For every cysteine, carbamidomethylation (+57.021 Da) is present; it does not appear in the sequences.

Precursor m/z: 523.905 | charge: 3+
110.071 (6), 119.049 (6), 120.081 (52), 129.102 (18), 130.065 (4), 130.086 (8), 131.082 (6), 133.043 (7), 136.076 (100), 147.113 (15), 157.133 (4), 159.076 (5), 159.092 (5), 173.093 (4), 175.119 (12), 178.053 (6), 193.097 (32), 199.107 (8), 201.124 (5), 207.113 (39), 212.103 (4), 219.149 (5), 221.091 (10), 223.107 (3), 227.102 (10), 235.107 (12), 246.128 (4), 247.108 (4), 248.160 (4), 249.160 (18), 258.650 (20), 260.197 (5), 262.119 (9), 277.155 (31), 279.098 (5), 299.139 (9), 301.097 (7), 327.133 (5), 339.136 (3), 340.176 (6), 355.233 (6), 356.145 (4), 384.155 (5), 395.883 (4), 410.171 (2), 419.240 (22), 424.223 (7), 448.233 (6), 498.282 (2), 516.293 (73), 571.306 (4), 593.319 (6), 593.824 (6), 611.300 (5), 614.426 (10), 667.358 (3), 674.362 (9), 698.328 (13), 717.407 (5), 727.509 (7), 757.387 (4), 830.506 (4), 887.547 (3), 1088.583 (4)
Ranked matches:
1. GYYYTAGYDPPFR, very likely
Mods: none; Calculated monoisotopic mass: 1568.6936 Da; Intensity explained: 48%; Bonds covered: 5 of 12; From protein: Heme-binding protein 1 (NEMVEDRAFT_v1g111050, A7SAG2); Neutral mass: 1568.693 Da
What each peak is: y1 (175.12) | y3 (419.24) | y4 (516.29) | y4^2+ (258.65) | b2 (221.09) | b3 (384.16) | y4-H2O (498.28) | a2 (193.10) | TA internal (173.09) | YD internal (279.10) | YY-CO internal (299.14) | YY internal (327.13) | imm F (120.08) | imm Y (136.08)

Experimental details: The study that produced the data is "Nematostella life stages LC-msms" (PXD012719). This sample is of Nematostella vectensis origin. Protease: trypsin. Instrument: Q Exactive; fragmentation: HCD.